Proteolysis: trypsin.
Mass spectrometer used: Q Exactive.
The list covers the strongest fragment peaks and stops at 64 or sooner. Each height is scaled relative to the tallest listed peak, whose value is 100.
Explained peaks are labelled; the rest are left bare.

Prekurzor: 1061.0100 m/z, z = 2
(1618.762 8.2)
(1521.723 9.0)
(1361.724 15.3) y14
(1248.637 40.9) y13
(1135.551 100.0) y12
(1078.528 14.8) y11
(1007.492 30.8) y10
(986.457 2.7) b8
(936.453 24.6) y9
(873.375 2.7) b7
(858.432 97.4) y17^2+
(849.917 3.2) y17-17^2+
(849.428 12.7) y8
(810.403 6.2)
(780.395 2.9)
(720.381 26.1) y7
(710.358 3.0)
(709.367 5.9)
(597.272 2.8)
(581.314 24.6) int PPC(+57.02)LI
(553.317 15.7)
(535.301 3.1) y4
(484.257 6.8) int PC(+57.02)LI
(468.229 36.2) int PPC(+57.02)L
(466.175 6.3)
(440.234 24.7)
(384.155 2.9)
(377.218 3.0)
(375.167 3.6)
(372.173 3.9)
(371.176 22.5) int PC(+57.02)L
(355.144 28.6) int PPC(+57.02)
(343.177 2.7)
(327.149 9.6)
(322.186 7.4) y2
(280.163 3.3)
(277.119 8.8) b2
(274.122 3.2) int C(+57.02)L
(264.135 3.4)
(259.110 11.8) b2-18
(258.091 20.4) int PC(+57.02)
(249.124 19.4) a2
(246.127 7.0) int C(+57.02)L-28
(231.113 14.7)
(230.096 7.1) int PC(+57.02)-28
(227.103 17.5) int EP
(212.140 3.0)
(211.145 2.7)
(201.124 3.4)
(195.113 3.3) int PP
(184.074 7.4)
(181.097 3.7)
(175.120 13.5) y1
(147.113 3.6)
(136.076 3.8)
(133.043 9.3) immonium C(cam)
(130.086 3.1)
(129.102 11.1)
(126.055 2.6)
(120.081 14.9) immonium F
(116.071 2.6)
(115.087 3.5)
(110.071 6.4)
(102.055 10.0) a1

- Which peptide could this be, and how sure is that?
  1) EFEPPC(+57.02)LIGAASEGGANVFR (0.99)

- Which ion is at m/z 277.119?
  At m/z 277.119: b2, corresponding to the first 2 residues (EF), charge 1+.

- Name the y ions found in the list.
  y1, y2, y4, y7, y8, y9, y10, y11, y12, y13, y14 and y17.

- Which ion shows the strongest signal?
  m/z 1135.551 corresponds to y12, i.e. the last 12 residues (GAASEGGANVFR), charge 1+.

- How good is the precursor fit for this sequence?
  The mass error is +2.7 ppm, as the calculated m/z is 1061.0071.